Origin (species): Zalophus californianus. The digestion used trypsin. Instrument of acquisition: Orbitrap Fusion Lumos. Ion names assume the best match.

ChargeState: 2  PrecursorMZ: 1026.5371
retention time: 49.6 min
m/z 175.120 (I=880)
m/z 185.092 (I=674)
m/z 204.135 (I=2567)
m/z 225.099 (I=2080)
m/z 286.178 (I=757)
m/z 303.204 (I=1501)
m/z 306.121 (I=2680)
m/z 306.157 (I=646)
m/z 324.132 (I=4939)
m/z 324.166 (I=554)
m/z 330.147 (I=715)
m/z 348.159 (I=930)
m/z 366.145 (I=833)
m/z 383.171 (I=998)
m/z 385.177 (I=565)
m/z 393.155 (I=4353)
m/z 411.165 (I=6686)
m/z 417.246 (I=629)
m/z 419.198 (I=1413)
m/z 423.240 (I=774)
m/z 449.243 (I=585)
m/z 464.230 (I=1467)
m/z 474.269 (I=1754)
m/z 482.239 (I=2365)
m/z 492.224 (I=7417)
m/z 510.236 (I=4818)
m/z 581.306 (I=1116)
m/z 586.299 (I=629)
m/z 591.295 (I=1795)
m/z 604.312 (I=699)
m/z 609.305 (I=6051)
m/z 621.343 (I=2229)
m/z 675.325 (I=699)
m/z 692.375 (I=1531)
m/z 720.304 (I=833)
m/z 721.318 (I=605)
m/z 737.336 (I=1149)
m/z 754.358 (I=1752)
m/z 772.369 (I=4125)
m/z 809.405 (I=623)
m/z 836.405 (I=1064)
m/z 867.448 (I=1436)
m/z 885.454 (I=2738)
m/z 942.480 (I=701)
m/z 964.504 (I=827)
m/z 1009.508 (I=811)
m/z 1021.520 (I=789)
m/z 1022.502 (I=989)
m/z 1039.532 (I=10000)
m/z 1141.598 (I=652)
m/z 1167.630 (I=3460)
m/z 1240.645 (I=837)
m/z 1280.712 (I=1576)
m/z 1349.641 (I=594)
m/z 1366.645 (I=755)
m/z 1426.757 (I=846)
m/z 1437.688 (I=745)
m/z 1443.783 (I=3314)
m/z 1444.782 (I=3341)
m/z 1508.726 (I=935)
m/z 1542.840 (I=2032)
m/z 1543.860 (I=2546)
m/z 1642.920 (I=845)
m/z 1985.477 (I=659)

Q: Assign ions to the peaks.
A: y2 = 204.14, y3 = 303.20, y4 = 417.25, y5 = 474.27, y6 = 621.34, y7 = 692.38, y9 = 942.48, y10 = 1039.53, y11 = 1167.63, y12 = 1280.71, y13 = 1443.78, y14 = 1542.84, b3 = 324.13, b4 = 411.17, b5 = 510.24, b6 = 609.31, b7 = 772.37, b8 = 885.45, y3-NH3 = 286.18, y6-NH3 = 604.31, y10-H2O = 1021.52, y10-NH3 = 1022.50, y13-NH3 = 1426.76, b3-H2O = 306.12, b4-H2O = 393.16, b5-H2O = 492.22, b6-H2O = 591.30, b7-H2O = 754.36, b8-H2O = 867.45, b15-H2O++ = 809.41, a4 = 383.17, a5 = 482.24, a6 = 581.31, int PS = 185.09, int HS = 225.10, int PSY-H2O = 330.15, int PSY = 348.16, int PSYA = 419.20, int HSVV = 423.24, int SVVY = 449.24, y13 13C = 1444.78

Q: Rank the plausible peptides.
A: GEHSVVYLKPSYAFGNVGK [99%]

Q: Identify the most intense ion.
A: The ion observed at m/z 1039.532 is y10. It represents the last 10 residues (PSYAFGNVGK), charge 1+.

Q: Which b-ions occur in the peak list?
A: b3, b4, b5, b6, b7 and b8.

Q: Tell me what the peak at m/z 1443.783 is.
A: Identity of m/z 1443.783: y13 - the last 13 residues (YLKPSYAFGNVGK), charge 1+.

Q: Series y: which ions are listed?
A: y2, y3, y4, y5, y6, y7, y9, y10, y11, y12, y13 and y14.